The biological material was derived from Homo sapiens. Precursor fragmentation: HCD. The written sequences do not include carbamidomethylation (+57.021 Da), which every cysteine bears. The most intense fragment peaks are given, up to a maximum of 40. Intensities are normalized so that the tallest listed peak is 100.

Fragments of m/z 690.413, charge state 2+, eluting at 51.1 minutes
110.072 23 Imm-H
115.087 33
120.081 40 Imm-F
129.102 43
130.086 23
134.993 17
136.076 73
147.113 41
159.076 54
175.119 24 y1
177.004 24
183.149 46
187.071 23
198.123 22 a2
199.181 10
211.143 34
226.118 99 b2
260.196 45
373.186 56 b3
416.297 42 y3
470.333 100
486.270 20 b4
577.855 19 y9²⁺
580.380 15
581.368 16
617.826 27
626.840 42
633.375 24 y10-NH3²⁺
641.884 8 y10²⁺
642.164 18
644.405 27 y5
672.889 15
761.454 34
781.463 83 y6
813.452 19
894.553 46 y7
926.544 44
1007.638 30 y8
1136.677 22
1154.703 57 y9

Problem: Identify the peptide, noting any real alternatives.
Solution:
1. PQFLLHLDKIR: 99%